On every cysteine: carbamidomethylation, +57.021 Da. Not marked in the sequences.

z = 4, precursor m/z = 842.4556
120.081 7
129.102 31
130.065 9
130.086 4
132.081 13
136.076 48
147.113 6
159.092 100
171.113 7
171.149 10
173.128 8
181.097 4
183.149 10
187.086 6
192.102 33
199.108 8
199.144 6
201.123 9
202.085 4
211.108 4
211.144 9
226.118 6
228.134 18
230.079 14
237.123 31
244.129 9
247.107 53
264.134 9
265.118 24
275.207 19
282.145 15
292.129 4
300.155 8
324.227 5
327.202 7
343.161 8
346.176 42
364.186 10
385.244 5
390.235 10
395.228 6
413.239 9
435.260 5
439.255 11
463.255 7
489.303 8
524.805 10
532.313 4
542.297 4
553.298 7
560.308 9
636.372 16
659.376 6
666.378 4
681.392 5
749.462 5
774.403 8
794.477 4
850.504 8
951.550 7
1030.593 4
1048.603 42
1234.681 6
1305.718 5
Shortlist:
  YTVVQYNDTLKPILDNLAAWPTTIFVDKK (very strong)
Precursor mass error: +0.6 ppm
From protein: Conserved domain protein (TDE_2369, Q73K53)
Residues: 303-331
Fragment annotation:
* 147.113 = y1
* 275.207 = y2
* 390.235 = y3
* 489.303 = y4
* 636.372 = y5
* 749.462 = y6
* 850.504 = y7
* 951.550 = y8
* 1048.603 = y9
* 524.805 = y9^2
* 1234.681 = y10
* 1305.718 = y11
* 265.118 = b2
* 364.186 = b3
* 463.255 = b4
* 129.102 = y1-H2O
* 130.086 = y1-NH3
* 1030.593 = y9-H2O
* 247.107 = b2-H2O
* 346.176 = b3-H2O
* 237.123 = a2
* 435.260 = a4
* 171.113 = internal PT-CO
* 171.149 = internal VV-CO
* 173.128 = internal TV-CO
* 181.097 = internal PT-H2O
* 183.149 = internal PI-CO
* 199.108 = internal PT
* 199.144 = internal VV
* 201.123 = internal TV
* 211.144 = internal PI
* 228.134 = internal VQ
* 230.079 = internal ND
* 244.129 = internal DK
* 264.134 = internal QY-CO
* 282.145 = internal PTT-H2O
* 292.129 = internal QY
* 300.155 = internal PTT
* 324.227 = internal PIL
* 327.202 = internal VVQ
* 343.161 = internal LDN
* 413.239 = internal PTTI
* 439.255 = internal PILD
* 553.298 = internal PILDN
* 560.308 = internal PTTIF
* 659.376 = internal PTTIFV
* 666.378 = internal PILDNL
* 120.081 = imm F
* 136.076 = imm Y
* 159.092 = imm W

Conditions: The sample comes from Treponema denticola ATCC 35405. The sample: strain: ATCC 35405. Digestion: trypsin. The mass spectrometer used for acquisition was Q Exactive.